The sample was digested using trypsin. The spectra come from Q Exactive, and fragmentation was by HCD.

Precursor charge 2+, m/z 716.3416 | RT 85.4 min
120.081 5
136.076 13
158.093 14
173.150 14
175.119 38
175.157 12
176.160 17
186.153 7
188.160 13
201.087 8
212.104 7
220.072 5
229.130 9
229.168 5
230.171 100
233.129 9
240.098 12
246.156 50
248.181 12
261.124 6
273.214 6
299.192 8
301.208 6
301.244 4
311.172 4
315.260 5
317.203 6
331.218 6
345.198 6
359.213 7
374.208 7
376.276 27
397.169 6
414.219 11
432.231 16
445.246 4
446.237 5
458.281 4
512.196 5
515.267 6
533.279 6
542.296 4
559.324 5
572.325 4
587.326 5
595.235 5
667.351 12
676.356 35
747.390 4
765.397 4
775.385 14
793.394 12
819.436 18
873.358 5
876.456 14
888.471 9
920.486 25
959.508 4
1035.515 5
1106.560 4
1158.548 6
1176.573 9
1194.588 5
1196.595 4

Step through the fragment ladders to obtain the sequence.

Given a precursor m/z of 716.3416 and a charge of 2+, the neutral mass equals 1430.669 Da.

With water plus a proton (19.018) as the starting point, the y ladder from the C-terminus reads:
y1 175.119: +156.101 = R
y2 246.156: +71.037 = A
y4 446.237: +200.081 = perhaps A + E (order unknown)
y5 559.324: +113.087 = L/I
y7 819.436: +260.112 = perhaps L/I + M(+15.99), or P + Y (order unknown)
y8 920.486: +101.050 = T
y9 1035.515: +115.029 = D
Last y ion to whole peptide (MH+): 396.16 = S(+79.97) with the terminal +229.16

The b series goes from the N-terminus, and its starting value is a proton (1.007):
b1 397.169: +396.162 = S(+79.97) with the terminal +229.16
b2 512.196: +115.027 = D
b? 873.358: +361.162 = an unread stretch

Partial sequence: (+229.16)-S(+79.97)DT<gap 260.112>L<gap 200.081>AR. L stands for leucine or isoleucine, which have the same mass.

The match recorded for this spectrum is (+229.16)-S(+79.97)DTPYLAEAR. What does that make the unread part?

260.112 = PY (calculated 260.116)
200.081 = AE (calculated 200.080)
Whole peptide: calculated 1430.665 Da, measured 1430.669.

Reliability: 99%
Ions assigned: 175.119 y1, 246.156 y2, 446.237 y4, 559.324 y5, 819.436 y7, 920.486 y8, 1035.515 y9, 397.169 b1, 512.196 b2, 873.358 b5, 158.093 y1-NH3, 229.130 y2-NH3, 542.296 y5-NH3, 414.219 b2-H3PO4, 515.267 b3-H3PO4, 595.235 b3-H2O, 775.385 b5-H3PO4, 888.471 b6-H3PO4, 959.508 b7-H3PO4, 667.351 parent-H3PO4++, 374.208 internal PYL, 445.246 internal PYLA, 136.076 immonium Y, 230.171 cleaved tag